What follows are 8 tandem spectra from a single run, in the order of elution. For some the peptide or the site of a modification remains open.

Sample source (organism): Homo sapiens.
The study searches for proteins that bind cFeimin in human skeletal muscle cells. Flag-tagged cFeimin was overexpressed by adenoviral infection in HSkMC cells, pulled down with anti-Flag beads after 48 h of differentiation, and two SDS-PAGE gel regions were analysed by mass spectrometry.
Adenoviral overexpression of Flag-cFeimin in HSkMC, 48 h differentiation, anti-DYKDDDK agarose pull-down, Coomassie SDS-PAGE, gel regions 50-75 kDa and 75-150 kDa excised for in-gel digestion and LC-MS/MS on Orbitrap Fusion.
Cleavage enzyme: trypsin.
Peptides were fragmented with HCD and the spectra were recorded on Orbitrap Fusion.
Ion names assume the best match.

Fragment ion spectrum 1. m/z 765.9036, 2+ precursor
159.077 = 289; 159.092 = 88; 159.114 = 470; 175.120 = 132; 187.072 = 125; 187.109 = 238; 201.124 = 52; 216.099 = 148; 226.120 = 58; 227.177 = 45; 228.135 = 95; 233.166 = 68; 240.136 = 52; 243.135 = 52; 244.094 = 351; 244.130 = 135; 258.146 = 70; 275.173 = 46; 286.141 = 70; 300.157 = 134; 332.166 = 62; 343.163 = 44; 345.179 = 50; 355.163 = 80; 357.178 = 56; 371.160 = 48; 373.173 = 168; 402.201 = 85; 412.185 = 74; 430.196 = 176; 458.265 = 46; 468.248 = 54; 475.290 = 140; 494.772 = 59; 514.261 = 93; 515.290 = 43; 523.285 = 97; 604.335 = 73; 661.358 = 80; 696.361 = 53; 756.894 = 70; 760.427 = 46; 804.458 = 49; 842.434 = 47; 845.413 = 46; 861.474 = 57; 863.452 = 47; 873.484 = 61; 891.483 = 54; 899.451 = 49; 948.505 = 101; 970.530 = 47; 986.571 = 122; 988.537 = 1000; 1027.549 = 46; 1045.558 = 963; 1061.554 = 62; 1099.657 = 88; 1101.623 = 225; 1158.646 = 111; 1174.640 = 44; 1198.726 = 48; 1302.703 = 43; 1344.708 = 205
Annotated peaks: 275.173 [y2], 475.290 [y4], 661.358 [y5], 760.427 [y6], 861.474 [y7], 948.505 [y8], 1045.558 [y9], 523.285 [y9++], 1158.646 [y10], 1344.708 [y12], 187.109 [b2], 244.130 [b3], 373.173 [b4], 258.146 [y2-NH3], 458.265 [y4-NH3], 1027.549 [y9-H2O], 226.120 [b3-H2O], 355.163 [b4-H2O], 468.248 [b5-H2O], 159.114 [a2], 345.179 [a4], 159.077 [int. GE-CO], 187.072 [int. GE], 201.124 [int. TV], 243.135 [int. EL], 286.141 [int. VE(cam)], 300.157 [int. GEL]
Best candidate: SVGELPSTVE(cam)SLQK
Estimated probability: 0.70
Also possible: none

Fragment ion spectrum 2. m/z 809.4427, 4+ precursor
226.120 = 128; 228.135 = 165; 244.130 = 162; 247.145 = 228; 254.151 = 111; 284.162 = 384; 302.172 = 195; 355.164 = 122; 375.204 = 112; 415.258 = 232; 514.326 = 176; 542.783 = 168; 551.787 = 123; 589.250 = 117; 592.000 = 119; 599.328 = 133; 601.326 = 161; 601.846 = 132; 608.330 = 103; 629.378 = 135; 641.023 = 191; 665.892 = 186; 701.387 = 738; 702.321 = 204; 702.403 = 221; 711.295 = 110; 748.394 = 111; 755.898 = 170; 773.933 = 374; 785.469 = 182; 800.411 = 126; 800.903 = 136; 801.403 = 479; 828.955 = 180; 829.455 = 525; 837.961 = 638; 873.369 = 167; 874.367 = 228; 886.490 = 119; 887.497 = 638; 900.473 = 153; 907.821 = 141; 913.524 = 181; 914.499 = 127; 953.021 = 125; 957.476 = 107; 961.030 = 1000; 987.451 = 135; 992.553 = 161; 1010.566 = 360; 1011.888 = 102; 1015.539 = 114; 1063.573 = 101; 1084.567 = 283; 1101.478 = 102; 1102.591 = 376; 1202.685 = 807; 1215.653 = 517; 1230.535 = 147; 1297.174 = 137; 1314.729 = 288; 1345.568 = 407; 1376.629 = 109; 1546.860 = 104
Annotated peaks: 701.387 [y6], 992.553 [y8], 1202.685 [y10], 601.846 [y10++], 665.892 [y11++], 1546.860 [y13], 773.933 [y13++], 837.961 [y14++], 887.497 [y15++], 592.000 [y15+++], 961.030 [y16++], 641.023 [y16+++], 1010.566 [y17++], 1297.174 [y22++], 907.821 [y23+++], 302.172 [b3], 415.258 [b4], 514.326 [b5], 886.490 [b8], 1015.539 [b9], 551.787 [b10++], 1215.653 [b11], 608.330 [b11++], 1314.729 [b12], 828.955 [y14-H2O++], 829.455 [y14-NH3++], 284.162 [b3-H2O], 1084.567 [b10-H2O], 542.783 [b10-H2O++], 599.328 [b11-H2O++], 228.135 [int. VQ], 244.130 [int. KN(deam)], 247.145 [int. VF], 355.164 [int. PEQ], 375.204 [int. FVQ]
Best candidate: TTVLVKN(deam)EESLVFVQTDKPIYKPEQTVK
Estimated probability: 0.95
Also possible: none
From protein: Alpha-2-macroglobulin (A2M, Q7SIH1); Residues: 118-145; Order taken from the database: T1-V3, N7-E8, T16-D17, P19-I20, Y21-K22, P23-K28

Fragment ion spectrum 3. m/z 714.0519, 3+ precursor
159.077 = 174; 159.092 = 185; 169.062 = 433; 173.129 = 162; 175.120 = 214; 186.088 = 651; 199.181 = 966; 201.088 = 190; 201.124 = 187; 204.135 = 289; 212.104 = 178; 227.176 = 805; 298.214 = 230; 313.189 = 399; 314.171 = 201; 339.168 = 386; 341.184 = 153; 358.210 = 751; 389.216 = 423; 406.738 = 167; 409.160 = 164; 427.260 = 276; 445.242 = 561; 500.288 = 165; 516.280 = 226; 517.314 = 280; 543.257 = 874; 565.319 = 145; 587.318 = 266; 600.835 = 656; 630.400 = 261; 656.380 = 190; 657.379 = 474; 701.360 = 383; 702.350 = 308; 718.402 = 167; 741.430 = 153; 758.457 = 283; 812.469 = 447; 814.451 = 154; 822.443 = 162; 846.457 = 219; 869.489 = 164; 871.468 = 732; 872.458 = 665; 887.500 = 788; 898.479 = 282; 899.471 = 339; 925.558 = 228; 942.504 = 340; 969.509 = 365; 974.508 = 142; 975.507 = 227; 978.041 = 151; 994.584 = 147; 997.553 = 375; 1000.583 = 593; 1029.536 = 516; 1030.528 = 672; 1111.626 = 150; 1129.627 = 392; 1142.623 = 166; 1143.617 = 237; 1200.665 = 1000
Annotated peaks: 358.210 [y3], 445.242 [y4], 516.280 [y5], 587.318 [y6], 701.360 [y7], 814.451 [y8], 871.468 [y9], 942.504 [y10], 1029.536 [y11], 1142.623 [y12], 186.088 [b2], 898.479 [b9], 997.553 [b10], 341.184 [y3-NH3], 169.062 [b2-NH3], 313.189 [int. PSK], 500.288 [int. PFVGV], 656.380 [int. PSKPFV], 657.379 [int. PSKPFV isotope], 1143.617 [y12 isotope]
Best candidate: GQPSKPFVGVLSAGINAASPNK via the M+1 peak
Estimated probability: 0.55
Also possible: none

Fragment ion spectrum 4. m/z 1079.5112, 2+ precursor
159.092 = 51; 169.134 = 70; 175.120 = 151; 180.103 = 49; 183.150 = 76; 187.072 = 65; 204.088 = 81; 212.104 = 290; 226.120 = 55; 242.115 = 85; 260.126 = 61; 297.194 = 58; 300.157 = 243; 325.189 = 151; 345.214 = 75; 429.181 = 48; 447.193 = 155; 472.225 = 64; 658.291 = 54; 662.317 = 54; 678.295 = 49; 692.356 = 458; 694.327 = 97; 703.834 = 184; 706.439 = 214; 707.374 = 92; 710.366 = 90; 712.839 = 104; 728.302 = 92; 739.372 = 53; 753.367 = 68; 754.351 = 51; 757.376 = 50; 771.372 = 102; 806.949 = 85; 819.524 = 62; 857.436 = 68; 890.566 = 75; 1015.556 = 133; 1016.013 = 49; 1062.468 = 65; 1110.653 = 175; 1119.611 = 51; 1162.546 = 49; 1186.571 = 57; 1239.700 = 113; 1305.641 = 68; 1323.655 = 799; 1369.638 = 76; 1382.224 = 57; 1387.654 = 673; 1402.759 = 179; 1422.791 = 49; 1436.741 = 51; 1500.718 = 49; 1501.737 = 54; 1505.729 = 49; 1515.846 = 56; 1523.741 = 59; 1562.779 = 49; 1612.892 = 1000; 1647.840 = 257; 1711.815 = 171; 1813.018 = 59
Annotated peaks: 175.120 [y1], 1162.546 [y9], 1387.654 [y11], 694.327 [y11++], 187.072 [b2], 300.157 [b3], 447.193 [b4], 658.291 [b6], 771.372 [b7], 1369.638 [y11-H2O], 429.181 [b4-H2O], 707.374 [b7-CH4SO], 753.367 [b7-H2O], 754.351 [b7-NH3], 325.189 [int. PNI], 472.225 [int. IM(ox)PN], 159.092 [immonium W]
Best candidate: GEIM(ox)PNIPQM(diox)SAFWYAVR
Estimated probability: 0.20
Also possible: GEIM(ox)PNIPQMSAFW(diox)YAVR, 0.20

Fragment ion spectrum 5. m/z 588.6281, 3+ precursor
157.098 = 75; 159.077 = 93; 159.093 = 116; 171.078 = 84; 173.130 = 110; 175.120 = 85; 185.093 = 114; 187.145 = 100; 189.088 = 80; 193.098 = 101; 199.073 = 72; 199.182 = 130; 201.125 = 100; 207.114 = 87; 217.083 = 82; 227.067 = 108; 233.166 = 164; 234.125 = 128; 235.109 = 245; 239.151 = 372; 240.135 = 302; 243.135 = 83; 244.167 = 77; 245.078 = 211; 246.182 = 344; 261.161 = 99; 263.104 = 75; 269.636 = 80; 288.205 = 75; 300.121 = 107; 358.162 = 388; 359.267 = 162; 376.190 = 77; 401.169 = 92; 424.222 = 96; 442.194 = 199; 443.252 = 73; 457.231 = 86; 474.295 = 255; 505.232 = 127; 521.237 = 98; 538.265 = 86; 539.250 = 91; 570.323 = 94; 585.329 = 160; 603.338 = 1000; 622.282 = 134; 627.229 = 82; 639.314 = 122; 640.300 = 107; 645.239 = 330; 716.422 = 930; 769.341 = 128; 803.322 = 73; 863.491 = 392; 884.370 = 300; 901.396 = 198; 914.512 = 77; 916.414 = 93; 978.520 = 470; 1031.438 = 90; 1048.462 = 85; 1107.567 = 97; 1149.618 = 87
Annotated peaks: 246.182 [y2], 359.267 [y3], 474.295 [y4], 603.338 [y5], 716.422 [y6], 863.491 [y7], 978.520 [y8], 1107.567 [y9], 901.396 [b8], 1048.462 [b9], 585.329 [y5-H2O], 239.151 [b2-H2O], 240.135 [b2-NH3], 424.222 [b4-NH3], 538.265 [b5-H2O], 539.250 [b5-NH3], 269.636 [b5-H2O++], 639.314 [b6-H2O], 640.300 [b6-NH3], 769.341 [b7-NH3], 884.370 [b8-NH3], 442.194 [b8-H2O++], 1031.438 [b9-NH3], 157.098 [int. PS-CO], 185.093 [int. PS], 189.088 [int. N(deam)T-CO], 199.073 [int. N(deam)T-H2O], 217.083 [int. N(deam)T], 227.067 [int. ED-H2O], 233.166 [int. FI-CO], 235.109 [int. DF-CO], 243.135 [int. IE], 245.078 [int. ED], 261.161 [int. FI], 263.104 [int. DF], 300.121 [int. PSN(deam)], 358.162 [int. IED], 376.190 [int. DFI], 401.169 [int. PSN(deam)T], 457.231 [int. EDIV], 505.232 [int. EDFI], 645.239 [int. PSN(deam)TED]
Best candidate: QKPSN(deam)TEDFIEDIVK
Estimated probability: 0.95
Also possible: none
From protein: ATP-dependent DNA helicase Q1 (RECQL, P46063); Residues: 292-306; Order taken from the database: Q1-T6, V14-K15

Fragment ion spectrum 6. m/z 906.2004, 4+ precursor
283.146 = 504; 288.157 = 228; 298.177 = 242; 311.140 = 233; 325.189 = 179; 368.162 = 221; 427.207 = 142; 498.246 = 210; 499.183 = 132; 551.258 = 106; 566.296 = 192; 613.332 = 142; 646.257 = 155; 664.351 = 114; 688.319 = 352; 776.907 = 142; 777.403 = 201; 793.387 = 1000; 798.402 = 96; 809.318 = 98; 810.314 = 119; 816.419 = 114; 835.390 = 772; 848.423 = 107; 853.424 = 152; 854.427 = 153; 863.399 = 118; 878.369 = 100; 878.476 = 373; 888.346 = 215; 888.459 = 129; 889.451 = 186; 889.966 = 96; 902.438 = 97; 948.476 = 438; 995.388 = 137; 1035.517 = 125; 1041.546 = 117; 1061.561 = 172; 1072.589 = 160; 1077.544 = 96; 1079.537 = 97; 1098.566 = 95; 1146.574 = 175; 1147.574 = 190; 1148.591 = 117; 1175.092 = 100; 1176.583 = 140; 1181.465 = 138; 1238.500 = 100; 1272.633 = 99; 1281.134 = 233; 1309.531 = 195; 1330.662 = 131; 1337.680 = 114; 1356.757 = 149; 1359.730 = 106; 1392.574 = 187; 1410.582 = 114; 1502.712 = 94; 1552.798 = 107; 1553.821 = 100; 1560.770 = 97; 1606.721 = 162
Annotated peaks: 427.207 [y3], 498.246 [y4], 688.319 [y5], 835.390 [y6], 948.476 [y7], 1061.561 [y8], 1176.583 [y9], 1330.662 [y11], 1502.712 [y13], 1035.517 [y19++], 566.296 [b5], 1148.591 [b10], 1552.798 [b13], 776.907 [b13++], 1146.574 [b21++], 1175.092 [b22++], 1281.134 [b24++], 854.427 [b24+++], 1337.680 [b25++], 793.387 [y14-H2O++], 888.459 [b8-H2O], 816.419 [b14-H2O++], 1272.633 [b24-NH3++], 325.189 [int. PQV], 777.403 [b13++ isotope]
Best candidate: VTVEHPDKLEEKFPQVAATGDGPDIIFW(kyn)AHDR
Estimated probability: 0.40
Also possible: none

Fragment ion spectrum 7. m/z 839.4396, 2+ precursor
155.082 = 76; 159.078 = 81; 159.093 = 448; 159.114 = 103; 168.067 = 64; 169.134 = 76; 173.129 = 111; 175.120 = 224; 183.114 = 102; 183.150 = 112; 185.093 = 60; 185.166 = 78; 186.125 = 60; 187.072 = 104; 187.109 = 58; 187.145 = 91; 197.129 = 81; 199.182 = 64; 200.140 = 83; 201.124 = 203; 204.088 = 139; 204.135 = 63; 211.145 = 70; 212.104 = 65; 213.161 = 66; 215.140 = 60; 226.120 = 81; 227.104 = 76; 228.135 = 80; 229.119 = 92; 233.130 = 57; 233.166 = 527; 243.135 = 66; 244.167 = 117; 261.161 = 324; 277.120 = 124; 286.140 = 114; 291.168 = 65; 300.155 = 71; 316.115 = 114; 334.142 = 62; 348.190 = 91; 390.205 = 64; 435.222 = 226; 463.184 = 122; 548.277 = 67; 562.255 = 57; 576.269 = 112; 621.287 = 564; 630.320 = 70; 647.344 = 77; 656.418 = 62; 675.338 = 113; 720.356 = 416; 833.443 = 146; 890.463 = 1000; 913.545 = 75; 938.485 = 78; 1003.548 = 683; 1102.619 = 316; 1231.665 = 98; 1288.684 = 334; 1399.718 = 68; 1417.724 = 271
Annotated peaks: no ion series assigned
Best candidate: no peptide assigned

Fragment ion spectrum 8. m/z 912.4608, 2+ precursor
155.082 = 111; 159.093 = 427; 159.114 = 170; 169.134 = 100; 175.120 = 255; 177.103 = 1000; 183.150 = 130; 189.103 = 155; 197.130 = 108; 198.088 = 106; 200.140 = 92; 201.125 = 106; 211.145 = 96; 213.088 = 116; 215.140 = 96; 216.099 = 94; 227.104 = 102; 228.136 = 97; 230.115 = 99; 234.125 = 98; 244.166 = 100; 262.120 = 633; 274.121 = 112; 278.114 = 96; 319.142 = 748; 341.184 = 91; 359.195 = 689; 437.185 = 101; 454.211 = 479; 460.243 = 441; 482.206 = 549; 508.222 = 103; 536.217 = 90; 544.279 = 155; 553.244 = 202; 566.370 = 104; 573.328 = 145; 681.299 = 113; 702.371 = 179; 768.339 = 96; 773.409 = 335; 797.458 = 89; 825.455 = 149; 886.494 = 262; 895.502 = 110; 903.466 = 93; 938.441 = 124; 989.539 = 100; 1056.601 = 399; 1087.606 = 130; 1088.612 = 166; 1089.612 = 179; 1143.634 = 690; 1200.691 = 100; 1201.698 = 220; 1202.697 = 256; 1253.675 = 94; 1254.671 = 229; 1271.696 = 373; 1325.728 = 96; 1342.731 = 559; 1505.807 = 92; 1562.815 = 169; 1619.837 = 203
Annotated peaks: 359.195 [y3], 460.243 [y4], 573.328 [y5], 702.371 [y6], 773.409 [y7], 886.494 [y8], 1056.601 [y10], 1143.634 [y11], 1271.696 [y12], 1342.731 [y13], 1505.807 [y14], 1619.837 [y16], 262.120 [b2], 319.142 [b3], 482.206 [b4], 553.244 [b5], 681.299 [b6], 768.339 [b7], 938.441 [b9], 341.184 [y3-H2O], 1253.675 [y12-H2O], 1254.671 [y12-NH3], 177.103 [a1], 234.125 [a2], 454.211 [a4], 903.466 [precursor-H2O++], 197.130 [int. IT-H2O], 198.088 [int. QS-H2O], 213.088 [int. PD], 215.140 [int. IT], 216.099 [int. QS], 278.114 [int. GGY]
Best candidate: (cam)-FGGYAQSGLLAEITPDK
Estimated probability: 0.85
Also possible: none
From protein: Maltose/maltodextrin-binding periplasmic protein (malE, P0AEX9); Residues: 93-109; Order taken from the database: G8-L9, P15-K17